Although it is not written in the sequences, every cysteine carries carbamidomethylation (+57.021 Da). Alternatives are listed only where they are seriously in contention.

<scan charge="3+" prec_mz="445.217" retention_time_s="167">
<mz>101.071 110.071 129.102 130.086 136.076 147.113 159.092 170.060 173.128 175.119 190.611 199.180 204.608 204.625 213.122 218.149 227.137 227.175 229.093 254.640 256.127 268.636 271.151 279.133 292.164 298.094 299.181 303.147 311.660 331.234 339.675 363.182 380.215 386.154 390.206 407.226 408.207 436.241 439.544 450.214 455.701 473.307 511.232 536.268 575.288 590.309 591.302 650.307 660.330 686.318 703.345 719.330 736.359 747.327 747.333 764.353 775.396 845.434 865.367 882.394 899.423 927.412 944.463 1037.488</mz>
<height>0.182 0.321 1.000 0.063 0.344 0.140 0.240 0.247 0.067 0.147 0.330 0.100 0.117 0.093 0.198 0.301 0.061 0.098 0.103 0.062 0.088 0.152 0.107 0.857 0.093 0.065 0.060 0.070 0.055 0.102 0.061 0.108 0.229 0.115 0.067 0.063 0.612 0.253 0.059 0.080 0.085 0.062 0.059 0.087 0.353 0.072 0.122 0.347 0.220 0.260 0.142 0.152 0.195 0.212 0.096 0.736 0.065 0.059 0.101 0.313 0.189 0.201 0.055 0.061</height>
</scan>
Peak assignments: y2 +PY at 279.133 | y3 +K at 407.226 | b3 +RGG at 271.151 | b4 +H at 408.207 | b4 2+ at 204.608 | b5 +Q at 536.268 | b5 2+ at 268.636 | b6 +N at 650.307 | b7 +N at 764.353 | b8 +Y at 927.412 | b7-NH3 at 747.327 | b8-NH3 2+ at 455.701 | b9-H2O at 1037.488 | a4 at 380.215 | a7 at 736.359 | a8 at 899.423 | parent-NH3 3+ at 439.544 | Q immonium at 101.071 | H immonium at 110.071 | Y immonium at 136.076
Proposed peptide: RGGHQNNYKPY
Estimated confidence: 0.99
Formula: C58H84N20O17
Share of listed intensity explained: 44%
Backbone bonds with an ion: 7 of 10
Order not fixed by the main ion series: R1-G3, P10-Y11

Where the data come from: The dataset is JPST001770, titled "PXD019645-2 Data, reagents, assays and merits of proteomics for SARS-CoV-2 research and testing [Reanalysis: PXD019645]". The peptides result from digestion with trypsin. The instrument in this experiment was Orbitrap Fusion Lumos.